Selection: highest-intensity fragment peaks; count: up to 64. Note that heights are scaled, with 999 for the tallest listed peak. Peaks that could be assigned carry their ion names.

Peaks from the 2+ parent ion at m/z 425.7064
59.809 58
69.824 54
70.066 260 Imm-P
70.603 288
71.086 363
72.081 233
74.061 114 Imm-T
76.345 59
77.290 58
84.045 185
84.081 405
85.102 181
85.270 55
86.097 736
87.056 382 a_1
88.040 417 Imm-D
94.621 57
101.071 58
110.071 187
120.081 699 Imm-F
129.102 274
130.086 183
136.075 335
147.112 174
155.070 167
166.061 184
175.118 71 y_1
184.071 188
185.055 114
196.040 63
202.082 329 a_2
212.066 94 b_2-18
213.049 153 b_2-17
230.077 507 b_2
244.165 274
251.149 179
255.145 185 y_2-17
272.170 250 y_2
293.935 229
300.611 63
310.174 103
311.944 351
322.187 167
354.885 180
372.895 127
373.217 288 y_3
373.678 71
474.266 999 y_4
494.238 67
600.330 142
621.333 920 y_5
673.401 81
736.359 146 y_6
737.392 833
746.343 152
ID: NDFTTPR
Confidence in the match: 99%
Runners-up: -
Mods: none | Elemental formula: C36H55N11O13 | Precursor mass error: +0.2 ppm | Matched intensity: 43% | Cleavages seen: 6 of 6 | Precursor neutral mass: 849.398 Da

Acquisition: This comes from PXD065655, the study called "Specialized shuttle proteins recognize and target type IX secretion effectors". The sample was obtained from Flavobacterium johnsoniae. Proteins were proteolysed with trypsin. Tandem mass spectra were obtained on Q Exactive Plus. Peaks come from MaxQuant's processed lists, in which most multiply charged fragments are given as 1+.